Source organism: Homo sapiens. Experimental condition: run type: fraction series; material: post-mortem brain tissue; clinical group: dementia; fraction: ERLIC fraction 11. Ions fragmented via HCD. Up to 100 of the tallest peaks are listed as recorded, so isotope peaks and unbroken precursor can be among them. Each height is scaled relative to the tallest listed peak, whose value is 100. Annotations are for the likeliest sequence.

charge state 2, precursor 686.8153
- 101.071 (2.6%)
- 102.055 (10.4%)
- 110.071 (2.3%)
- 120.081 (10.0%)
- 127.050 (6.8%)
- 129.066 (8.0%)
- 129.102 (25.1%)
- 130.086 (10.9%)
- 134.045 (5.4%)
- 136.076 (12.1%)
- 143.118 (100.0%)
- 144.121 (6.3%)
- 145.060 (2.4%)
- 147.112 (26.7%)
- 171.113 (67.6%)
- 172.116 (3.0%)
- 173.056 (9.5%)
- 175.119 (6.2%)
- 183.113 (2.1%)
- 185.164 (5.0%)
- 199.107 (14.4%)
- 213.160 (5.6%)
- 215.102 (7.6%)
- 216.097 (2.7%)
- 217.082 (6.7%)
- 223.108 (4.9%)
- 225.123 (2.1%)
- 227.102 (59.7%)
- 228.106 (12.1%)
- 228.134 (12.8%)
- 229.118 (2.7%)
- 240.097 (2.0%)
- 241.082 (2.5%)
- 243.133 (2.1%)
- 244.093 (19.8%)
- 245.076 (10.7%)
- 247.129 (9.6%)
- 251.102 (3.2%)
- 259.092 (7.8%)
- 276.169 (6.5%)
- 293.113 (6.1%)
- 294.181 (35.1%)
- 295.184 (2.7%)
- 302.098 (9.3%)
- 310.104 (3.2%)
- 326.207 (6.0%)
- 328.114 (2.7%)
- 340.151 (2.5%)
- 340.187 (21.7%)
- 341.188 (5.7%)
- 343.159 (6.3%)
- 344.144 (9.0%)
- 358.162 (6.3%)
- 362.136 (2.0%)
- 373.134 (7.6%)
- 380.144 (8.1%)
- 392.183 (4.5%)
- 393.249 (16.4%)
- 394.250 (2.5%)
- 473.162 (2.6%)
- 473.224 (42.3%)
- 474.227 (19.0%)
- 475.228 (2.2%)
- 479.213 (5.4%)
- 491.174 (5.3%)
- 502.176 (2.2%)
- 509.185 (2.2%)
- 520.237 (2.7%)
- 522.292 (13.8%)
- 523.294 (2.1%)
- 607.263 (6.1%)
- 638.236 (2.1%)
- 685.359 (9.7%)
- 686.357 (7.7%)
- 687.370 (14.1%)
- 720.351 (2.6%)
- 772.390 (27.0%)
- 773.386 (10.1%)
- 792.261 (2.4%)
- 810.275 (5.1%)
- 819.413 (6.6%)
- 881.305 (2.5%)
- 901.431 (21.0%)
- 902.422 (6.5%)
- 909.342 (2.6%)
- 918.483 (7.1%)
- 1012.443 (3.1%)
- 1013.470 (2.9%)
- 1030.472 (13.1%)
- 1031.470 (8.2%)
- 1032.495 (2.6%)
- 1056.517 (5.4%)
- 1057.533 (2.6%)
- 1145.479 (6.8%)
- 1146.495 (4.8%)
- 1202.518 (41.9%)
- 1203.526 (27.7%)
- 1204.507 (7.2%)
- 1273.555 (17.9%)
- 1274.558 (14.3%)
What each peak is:
147.112 y1 +K
294.181 y2 +F
393.249 y3 +V
522.292 y4 +E
772.390 y6 +SY
901.431 y7 +E
1030.472 y8 +E
1202.518 y10 +GD
1273.555 y11 +A
171.113 b2 +VA
228.134 b3 +G
343.159 b4 +D
129.102 y1-H2O
130.086 y1-NH3
276.169 y2-H2O
143.118 a2
101.071 int AG-CO
129.066 int AG
145.060 int GD-CO
173.056 int GD
217.082 int ES
223.108 int SY-CO
229.118 int EV
241.082 int EE-H2O
244.093 int AGD
245.076 int DE
251.102 int SY
259.092 int EE
293.113 int YE
302.098 int GDE
362.136 int ESY-H2O
373.134 int AGDE
380.144 int ESY
392.183 int YEV
479.213 int SYEV
509.185 int EESY
102.055 immonium E
120.081 immonium F
136.076 immonium Y
144.121 a2 iso1
172.116 b2 iso1
295.184 y2 iso1
394.250 y3 iso1
523.294 y4 iso1
1031.470 y8 iso1
1203.526 y10 iso1
1274.558 y11 iso1
First choice: VAGDEESYEVFK (99%)
Modified residues: none
Molecular formula: C61H89N13O23
Cleavages seen: 10 of 11
Neutral mass: 1371.616 Da